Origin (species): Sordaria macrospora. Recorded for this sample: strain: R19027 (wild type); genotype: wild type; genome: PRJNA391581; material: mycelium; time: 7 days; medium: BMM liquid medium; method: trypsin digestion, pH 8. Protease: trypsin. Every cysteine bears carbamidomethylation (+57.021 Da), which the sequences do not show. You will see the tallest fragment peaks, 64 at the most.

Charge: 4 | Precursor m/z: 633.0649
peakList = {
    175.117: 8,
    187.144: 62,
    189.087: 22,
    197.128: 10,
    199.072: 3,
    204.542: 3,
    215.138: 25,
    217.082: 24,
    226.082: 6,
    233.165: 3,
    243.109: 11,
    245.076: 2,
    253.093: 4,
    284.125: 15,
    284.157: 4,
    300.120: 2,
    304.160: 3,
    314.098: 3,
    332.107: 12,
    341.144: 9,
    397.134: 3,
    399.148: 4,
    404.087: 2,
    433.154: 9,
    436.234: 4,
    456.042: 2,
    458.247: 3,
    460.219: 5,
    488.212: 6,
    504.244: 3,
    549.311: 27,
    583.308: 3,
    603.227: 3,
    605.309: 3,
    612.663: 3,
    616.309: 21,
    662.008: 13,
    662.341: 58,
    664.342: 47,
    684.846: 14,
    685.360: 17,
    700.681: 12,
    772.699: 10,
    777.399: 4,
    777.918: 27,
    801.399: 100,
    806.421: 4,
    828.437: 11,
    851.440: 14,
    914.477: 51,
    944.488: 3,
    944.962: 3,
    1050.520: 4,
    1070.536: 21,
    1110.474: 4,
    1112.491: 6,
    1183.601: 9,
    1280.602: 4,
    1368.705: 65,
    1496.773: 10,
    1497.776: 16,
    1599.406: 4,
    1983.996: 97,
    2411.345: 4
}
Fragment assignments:
  175.117 y1
  187.144 a2
  189.087 int. TS
  197.128 b2-H2O
  199.072 int. SE-H2O
  215.138 b2
  217.082 int. SE
  245.076 int. ED
  253.093 int. HD
  284.125 int. PGE
  284.157 b3-H2O
  314.098 int. SED-H2O
  332.107 int. SED
  341.144 int. PGEG
  399.148 int. EDPG
  433.154 int. TSED
  436.234 y3
  488.212 int. PGEGF
  549.311 y4
  616.309 int. PGEGFK
  662.008 y18³⁺
  664.342 y5
  684.846 y12²⁺
  801.399 y6
  914.477 y7
  1368.705 y12
  1496.773 y13
  1497.776 y13 iso1
  1983.996 y18
Match: ITSEDPGEGFKPSNGVLHDLNFR - 90%
Elemental formula: C111H169N31O37 | Theoretical neutral mass: 2528.2296 Da | Share of listed intensity explained: 71% | Bonds covered: 10 of 22 | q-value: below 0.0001 | From protein: Biotin carboxylase (SMACR_09567, A0A8S8ZG96) | Position in protein: 451-473 | Taxon: Sordaria macrospora | Measured neutral mass: 2528.230 Da | Residues the ladder does not order: I1-T2, S3-D5, P6-F10, P12-V16, N21-F22